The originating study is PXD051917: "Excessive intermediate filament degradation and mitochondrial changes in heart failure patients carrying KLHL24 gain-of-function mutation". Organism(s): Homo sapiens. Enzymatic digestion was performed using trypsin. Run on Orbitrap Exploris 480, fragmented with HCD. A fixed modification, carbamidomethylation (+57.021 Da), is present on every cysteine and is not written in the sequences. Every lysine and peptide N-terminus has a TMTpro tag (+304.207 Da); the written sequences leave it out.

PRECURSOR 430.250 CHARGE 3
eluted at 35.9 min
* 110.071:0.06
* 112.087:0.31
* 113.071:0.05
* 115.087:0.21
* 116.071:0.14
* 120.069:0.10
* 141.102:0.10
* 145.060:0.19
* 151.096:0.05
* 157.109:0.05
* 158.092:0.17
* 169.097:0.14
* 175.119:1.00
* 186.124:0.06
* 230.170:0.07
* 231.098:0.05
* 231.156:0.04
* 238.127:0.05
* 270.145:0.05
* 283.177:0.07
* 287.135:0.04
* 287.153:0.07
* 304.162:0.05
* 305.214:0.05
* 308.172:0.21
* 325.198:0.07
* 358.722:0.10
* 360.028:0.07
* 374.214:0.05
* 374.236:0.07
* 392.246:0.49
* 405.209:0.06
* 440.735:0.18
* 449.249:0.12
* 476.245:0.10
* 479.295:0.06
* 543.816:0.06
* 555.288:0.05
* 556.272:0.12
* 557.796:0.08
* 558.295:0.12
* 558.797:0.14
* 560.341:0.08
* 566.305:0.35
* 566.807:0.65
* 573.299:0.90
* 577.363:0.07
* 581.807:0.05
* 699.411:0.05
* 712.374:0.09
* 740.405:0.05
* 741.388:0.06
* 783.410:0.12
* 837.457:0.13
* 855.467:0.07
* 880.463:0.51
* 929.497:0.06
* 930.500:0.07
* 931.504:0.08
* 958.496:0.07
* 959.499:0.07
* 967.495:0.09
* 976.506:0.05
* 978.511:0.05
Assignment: SPARPATER
Confidence in the match: secure, 99%
PTMs: only the fixed ones | Molecular formula: C48[13C]7H94N16[15N]2O17 | Theoretical neutral mass: 1287.7220 Da | Intensity explained: 57% | Bond coverage: 7 of 8 | Source protein: Junctophilin-2 (JPH2, Q9BR39) | Position in protein: 534-542 | Observed mass: 1287.728 Da | Residues whose order the peaks leave open: P2-A3
Fragment annotation: [(175.119, "y(1)"), (304.162, "y(2)"), (405.209, "y(3)"), (476.245, "y(4)"), (573.299, "y(5)"), (287.153, "y(5)^2+"), (449.249, "y(8)^2+"), (392.246, "b(1)"), (560.341, "b(3)"), (358.722, "b(4)^2+"), (157.109, "y(1)-H2O"), (158.092, "y(1)-NH3"), (287.135, "y(2)-NH3"), (555.288, "y(5)-H2O"), (556.272, "y(5)-NH3"), (712.374, "y(6)-NH3"), (783.410, "y(7)-NH3"), (880.463, "y(8)-NH3"), (440.735, "y(8)-NH3^2+"), (699.411, "b(4)-NH3"), (141.102, "int(PA-CO)"), (169.097, "int(PA)"), (231.098, "int(TE)"), (270.145, "int(PAT)"), (325.198, "int(PAR)"), (112.087, "imm R-NH3"), (305.214, "whole tag")]